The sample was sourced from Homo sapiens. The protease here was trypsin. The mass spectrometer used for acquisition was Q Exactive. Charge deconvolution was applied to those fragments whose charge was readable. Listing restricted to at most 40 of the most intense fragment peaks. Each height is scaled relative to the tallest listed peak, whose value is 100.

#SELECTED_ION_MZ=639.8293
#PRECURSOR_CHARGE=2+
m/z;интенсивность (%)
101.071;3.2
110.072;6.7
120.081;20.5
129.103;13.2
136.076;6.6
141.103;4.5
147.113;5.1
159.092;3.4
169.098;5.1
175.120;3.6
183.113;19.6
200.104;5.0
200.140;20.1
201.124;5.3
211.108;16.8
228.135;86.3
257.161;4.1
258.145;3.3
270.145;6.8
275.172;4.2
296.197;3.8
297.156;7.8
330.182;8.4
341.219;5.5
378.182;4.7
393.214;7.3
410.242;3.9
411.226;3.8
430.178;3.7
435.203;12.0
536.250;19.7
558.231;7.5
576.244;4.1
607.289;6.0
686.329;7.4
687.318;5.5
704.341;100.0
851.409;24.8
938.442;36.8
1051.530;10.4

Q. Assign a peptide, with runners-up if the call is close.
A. LNISFPATGCQK, 0.99

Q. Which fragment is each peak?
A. [(101.071, "Imm-Q"), (120.081, "Imm-F"), (129.103, "y(1)-H2O"), (141.103, "int. PA-CO"), (147.113, "y(1)"), (169.098, "int. PA"), (183.113, "int. IS-H2O"), (200.140, "a(2)"), (201.124, "int. IS"), (211.108, "b(2)-NH3"), (228.135, "b(2)"), (257.161, "y(2)-H2O"), (258.145, "y(2)-NH3"), (270.145, "int. PAT"), (275.172, "y(2)"), (341.219, "b(3)"), (378.182, "y(3)"), (410.242, "b(4)-H2O"), (411.226, "b(4)-NH3"), (430.178, "int. PATGC"), (435.203, "y(4)"), (536.250, "y(5)"), (607.289, "y(6)"), (686.329, "y(7)-H2O"), (687.318, "y(7)-NH3"), (704.341, "y(7)"), (851.409, "y(8)"), (938.442, "y(9)"), (1051.530, "y(10)")]

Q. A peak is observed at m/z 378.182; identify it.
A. The ion observed at m/z 378.182 is y(3). It represents the last 3 residues (CQK), charge 1+.

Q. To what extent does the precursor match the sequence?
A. Error in ppm: +0.2 (calculated m/z 639.8292).

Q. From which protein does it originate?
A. Small ribosomal subunit protein eS6 (RPS6, P62753), residues 3 to 14.

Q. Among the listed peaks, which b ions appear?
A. b2 and b3.